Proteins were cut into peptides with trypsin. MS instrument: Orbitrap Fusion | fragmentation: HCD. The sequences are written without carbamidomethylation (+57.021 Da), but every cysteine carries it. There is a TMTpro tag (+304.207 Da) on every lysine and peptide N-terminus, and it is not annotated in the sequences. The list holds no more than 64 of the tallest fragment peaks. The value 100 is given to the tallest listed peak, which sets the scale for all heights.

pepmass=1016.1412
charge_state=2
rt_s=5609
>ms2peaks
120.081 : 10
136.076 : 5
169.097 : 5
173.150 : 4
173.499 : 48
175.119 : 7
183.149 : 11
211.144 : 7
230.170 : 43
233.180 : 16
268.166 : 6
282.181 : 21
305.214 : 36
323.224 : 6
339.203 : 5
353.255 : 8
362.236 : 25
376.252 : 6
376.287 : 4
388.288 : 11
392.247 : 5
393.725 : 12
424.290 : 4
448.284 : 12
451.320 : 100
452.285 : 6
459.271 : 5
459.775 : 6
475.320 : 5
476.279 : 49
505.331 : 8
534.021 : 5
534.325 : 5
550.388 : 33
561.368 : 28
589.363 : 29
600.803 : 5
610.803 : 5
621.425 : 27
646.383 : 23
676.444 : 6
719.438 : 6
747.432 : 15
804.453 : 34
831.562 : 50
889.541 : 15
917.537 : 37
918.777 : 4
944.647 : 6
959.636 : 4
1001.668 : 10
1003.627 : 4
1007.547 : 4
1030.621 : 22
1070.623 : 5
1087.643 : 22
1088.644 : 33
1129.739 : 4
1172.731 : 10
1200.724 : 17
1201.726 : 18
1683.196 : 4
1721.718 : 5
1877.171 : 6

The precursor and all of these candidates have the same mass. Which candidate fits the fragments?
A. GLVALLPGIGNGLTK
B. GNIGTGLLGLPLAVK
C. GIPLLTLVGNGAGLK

B
Counting the matched b and y ions gives 3 for A, 16 for B and 4 for C.

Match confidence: 0.99
Labelled peaks: 451.32 is y1, 831.56 is y5, 476.28 is b2, 917.54 is b7, 305.21 is whole tag, 804.45 is b6, 550.39 is y2, 589.36 is b3, 561.37 is a3, 621.43 is y3, 362.24 is b1, 646.38 is b4, 1030.62 is b8, 1087.64 is b9, 282.18 is int(PLA), 1201.73 is b10+i, 1200.72 is b10, 889.54 is a7, 747.43 is b5, 448.28 is a2, 183.15 is int(LP-CO), 1172.73 is a10, 1001.67 is y7, 211.14 is int(LP), 719.44 is a5, 268.17 is int(GLP), 944.65 is y6, 1070.62 is b9-NH3